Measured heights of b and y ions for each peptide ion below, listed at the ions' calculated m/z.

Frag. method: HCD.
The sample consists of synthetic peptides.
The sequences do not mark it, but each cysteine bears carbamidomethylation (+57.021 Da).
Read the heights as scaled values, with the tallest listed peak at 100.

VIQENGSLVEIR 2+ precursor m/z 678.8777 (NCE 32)
213.160(41) "b2" | 288.203(1) "y2" | 341.218(31) "b3" | 417.246(2) "y3" | 516.314(2) "y4"
572.801(5) "y10++" | 773.452(2) "y7" | 887.495(100) "y8" | 1016.537(91) "y9" | 1144.596(62) "y10"
1257.680(3) "y11"

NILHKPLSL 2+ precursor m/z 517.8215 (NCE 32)
110.071(40) "Imm-H" | 132.102(36) "y1" | 219.134(72) "y2" | 228.134(100) "b2" | 341.218(24) "b3"
347.716(59) "y6++" | 404.258(73) "y7++" | 408.758(9) "b7++" | 429.271(92) "y4" | 460.800(12) "y8++"
478.277(21) "b4" | 557.366(80) "y5" | 606.372(22) "b5" | 694.425(88) "y6" | 703.425(7) "b6"
807.509(84) "y7" | 816.509(15) "b7"

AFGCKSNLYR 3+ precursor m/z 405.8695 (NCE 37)
175.119(41) "y1" | 219.113(7) "b2" | 338.182(24) "y2" | 390.722(10) "y6++" | 451.266(15) "y3"
470.737(7) "y7++" | 499.248(6) "y8++" | 565.309(24) "y4" | 652.341(100) "y5" | 780.436(37) "y6"
940.467(2) "y7" | 997.488(3) "y8"

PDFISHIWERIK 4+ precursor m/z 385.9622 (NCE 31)
147.113(10) "y1" | 208.653(2) "y3++" | 213.087(31) "b2" | 260.197(3) "y2" | 327.859(9) "y7+++"
349.169(5) "b6++" | 356.870(4) "y8+++" | 360.155(27) "b3" | 366.214(10) "y5++" | 394.565(2) "y9+++"
405.711(2) "b7++" | 416.298(14) "y3" | 422.756(10) "y6++" | 427.884(6) "b10+++" | 443.587(2) "y10+++"
473.239(6) "b4" | 491.285(43) "y7++" | 534.801(69) "y8++" | 545.341(33) "y4" | 560.271(4) "b5"
591.343(45) "y9++" | 664.877(5) "y10++" | 697.330(4) "b6" | 731.420(100) "y5" | 810.414(2) "b7"
844.504(54) "y6" | 981.563(4) "y7" | 1068.595(3) "y8"

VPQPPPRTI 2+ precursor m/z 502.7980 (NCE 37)
197.128(8) "b2" | 292.182(6) "y5++" | 325.187(3) "b3" | 340.708(16) "y6++" | 389.251(2) "y3"
453.264(1) "y8++" | 486.303(10) "y4" | 583.356(27) "y5" | 680.409(100) "y6" | 808.468(8) "y7"
905.520(3) "y8"

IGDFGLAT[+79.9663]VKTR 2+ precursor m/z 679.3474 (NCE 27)
171.113(21) "b2" | 175.119(55) "y1" | 276.167(30) "y2" | 286.140(72) "b3" | 404.262(56) "y3"
433.208(28) "b4" | 434.736(13) "y7++" | 463.247(29) "y8++" | 490.230(52) "b5" | 503.330(46) "y4"
536.781(100) "y9++" | 594.295(40) "y10++" | 603.314(31) "b6" | 622.805(69) "y11++" | 674.351(20) "b7"
684.344(37) "y5" | 755.381(65) "y6" | 868.465(32) "y7" | 925.487(92) "y8"

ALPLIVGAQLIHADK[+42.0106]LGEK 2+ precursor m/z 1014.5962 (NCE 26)
147.113(2) "y1" | 282.181(6) "b3" | 333.177(7) "y3" | 395.265(18) "b4" | 446.261(4) "y4"
508.349(15) "b5" | 607.418(12) "b6" | 616.366(8) "y5" | 664.439(3) "b7" | 711.391(3) "y13++"
731.393(3) "y6" | 735.476(4) "b8" | 760.925(10) "y14++" | 802.430(11) "y7" | 817.467(9) "y15++"
922.536(100) "y17++" | 939.489(22) "y8" | 976.619(7) "b10" | 979.078(2) "y18++" | 1052.573(12) "y9"
1089.703(3) "b11" | 1165.658(9) "y10" | 1226.762(5) "b12" | 1293.716(8) "y11" | 1364.753(7) "y12"
1412.826(5) "b14" | 1421.775(37) "y13" | 1520.843(22) "y14" | 1633.927(5) "y15" | 1696.016(3) "b16"

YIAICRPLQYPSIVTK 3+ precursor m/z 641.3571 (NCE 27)
147.113(1) "y1" | 248.160(5) "y2" | 277.155(15) "b2" | 347.229(2) "y3" | 348.192(6) "b3"
644.398(4) "y6" | 651.382(2) "y11++" | 731.398(15) "y12++" | 787.940(15) "y13++" | 807.461(2) "y7"
823.458(100) "y14++" | 880.000(5) "y15++"